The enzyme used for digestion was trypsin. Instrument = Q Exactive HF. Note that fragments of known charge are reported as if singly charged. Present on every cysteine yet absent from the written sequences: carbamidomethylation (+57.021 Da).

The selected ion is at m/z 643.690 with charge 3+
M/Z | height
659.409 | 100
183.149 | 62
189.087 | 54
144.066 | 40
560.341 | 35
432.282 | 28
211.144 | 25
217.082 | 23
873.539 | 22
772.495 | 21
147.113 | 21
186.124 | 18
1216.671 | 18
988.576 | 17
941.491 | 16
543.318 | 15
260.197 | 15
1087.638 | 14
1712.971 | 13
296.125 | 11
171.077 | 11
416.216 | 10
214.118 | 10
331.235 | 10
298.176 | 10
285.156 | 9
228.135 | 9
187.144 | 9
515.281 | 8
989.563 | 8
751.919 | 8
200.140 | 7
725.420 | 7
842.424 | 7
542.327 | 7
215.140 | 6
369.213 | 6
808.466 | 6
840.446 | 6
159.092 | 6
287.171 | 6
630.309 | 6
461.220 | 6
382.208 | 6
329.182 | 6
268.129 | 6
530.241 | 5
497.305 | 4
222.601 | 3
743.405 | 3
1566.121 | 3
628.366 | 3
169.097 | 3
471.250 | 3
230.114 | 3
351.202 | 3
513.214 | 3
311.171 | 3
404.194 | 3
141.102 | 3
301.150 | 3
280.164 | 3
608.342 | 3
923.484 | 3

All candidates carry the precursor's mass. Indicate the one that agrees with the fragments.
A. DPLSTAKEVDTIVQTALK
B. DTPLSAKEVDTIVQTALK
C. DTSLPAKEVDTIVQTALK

Answer: B
For the b and y ions, the match counts are 14 for A, 18 for B and 16 for C.

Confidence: 99%
Marked peaks: y1 = 147.113, int. PL-CO = 183.149, int. TI-CO = 187.144, a2 = 189.087, int. AK = 200.140, int. PL = 211.144, int. TI = 215.140, b2 = 217.082, int. VQ = 228.135, int. QT = 230.114, y2 = 260.197, int. PLS-H2O = 280.164, int. SAK = 287.171, b3-H2O = 296.125, int. PLS = 298.176, int. QTA = 301.150, int. AKE-H2O = 311.171, int. AKE = 329.182, y3 = 331.235, int. PLSA = 369.213, int. SAKE = 416.216, y4 = 432.282, b9++ = 471.250, int. PLSAK = 497.305, y5-H2O = 542.327, y5-NH3 = 543.318, y5 = 560.341, y6 = 659.409, y14-NH3++ = 743.405, y14++ = 751.919, y7 = 772.495, y15++ = 808.466, b8 = 842.424, y8 = 873.539, b9-H2O = 923.484, b9 = 941.491, y9 = 988.576, y10 = 1087.638, y11 = 1216.671, y16 = 1712.971